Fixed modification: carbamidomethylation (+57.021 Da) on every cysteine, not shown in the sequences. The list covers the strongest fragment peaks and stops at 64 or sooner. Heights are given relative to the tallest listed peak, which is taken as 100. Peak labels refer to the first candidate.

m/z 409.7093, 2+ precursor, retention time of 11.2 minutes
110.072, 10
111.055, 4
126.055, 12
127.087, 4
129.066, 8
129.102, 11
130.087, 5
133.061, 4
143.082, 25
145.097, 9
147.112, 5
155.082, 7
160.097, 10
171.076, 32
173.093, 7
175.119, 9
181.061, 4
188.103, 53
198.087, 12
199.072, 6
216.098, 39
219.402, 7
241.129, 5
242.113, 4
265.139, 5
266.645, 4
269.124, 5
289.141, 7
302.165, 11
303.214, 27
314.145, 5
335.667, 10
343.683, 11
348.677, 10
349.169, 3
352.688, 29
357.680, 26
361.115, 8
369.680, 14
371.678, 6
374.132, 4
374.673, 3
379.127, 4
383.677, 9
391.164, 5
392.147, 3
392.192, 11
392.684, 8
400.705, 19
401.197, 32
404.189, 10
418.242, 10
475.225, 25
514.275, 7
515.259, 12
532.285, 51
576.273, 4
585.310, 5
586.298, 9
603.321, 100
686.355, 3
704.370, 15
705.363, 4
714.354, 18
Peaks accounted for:
147.112	y1+ +K
303.214	y2+ +R
418.242	y3+ +D
532.285	y4+ +N
266.645	y4++
603.321	y5+ +A
302.165	y5++
704.370	y6+ +T
352.688	y6++
216.098	b2+ +NT
129.102	y1-H2O+
130.087	y1-NH3+
514.275	y4-H2O+
515.259	y4-NH3+
585.310	y5-H2O+
586.298	y5-NH3+
686.355	y6-H2O+
343.683	y6-H2O++
198.087	b2-H2O+
199.072	b2-NH3+
269.124	b3-H2O+
188.103	a2+
400.705	precursor-H2O++
401.197	precursor-NH3++
145.097	internal-TA-CO
155.082	internal-TA-H2O
173.093	internal-TA
Sequence: NTANDRK
Conf.: 0.99
Next best: none close
Mods: none | Chemical formula: C31H55N13O13 | Monoisotopic mass: 817.4042 Da | Share of listed intensity explained: 59% | Residues whose order the peaks leave open: none

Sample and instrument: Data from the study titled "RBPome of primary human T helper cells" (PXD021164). Species of origin: Homo sapiens. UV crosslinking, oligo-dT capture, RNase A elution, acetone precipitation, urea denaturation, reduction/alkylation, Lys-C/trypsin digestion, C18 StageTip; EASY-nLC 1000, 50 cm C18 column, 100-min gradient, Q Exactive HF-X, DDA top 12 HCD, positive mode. Recorded for this sample: material: induced regulatory CD4+ T cells; treatment: UV crosslinking; extract: oligo-dT RNA interactome capture eluate, RNase treated. Peptides were generated by digestion with trypsin. Fragmented using HCD.